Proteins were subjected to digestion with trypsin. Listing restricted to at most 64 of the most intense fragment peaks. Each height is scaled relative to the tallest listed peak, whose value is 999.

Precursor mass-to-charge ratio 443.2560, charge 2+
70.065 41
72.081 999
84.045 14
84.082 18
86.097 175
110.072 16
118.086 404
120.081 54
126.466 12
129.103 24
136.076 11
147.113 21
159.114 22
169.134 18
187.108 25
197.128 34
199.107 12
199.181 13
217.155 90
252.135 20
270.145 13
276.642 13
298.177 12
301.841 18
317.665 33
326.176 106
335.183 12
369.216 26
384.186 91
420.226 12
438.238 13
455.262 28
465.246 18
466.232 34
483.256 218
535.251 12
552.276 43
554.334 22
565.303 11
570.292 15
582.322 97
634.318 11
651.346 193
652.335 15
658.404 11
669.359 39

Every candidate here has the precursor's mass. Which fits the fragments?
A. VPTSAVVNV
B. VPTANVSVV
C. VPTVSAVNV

Answer: B
b and y ions that find a matching peak: 3 for A, 8 for B and 3 for C.

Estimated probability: 99%
Annotation:
* 70.065 = immonium P
* 72.081 = immonium V
* 118.086 = y(1)+
* 159.114 = internal VS-CO
* 169.134 = a(2)+
* 187.108 = internal VS
* 197.128 = b(2)+
* 199.107 = internal PT
* 217.155 = y(2)+
* 252.135 = internal PTA-H2O
* 270.145 = internal PTA
* 298.177 = b(3)+
* 369.216 = b(4)+
* 384.186 = internal PTAN
* 455.262 = a(5)+
* 465.246 = b(5)-H2O+
* 466.232 = b(5)-NH3+
* 483.256 = b(5)+
* 554.334 = a(6)+
* 565.303 = b(6)-NH3+
* 570.292 = internal PTANVS
* 582.322 = b(6)+
* 651.346 = b(7)-H2O+
* 652.335 = b(7)-NH3+
* 669.359 = b(7)+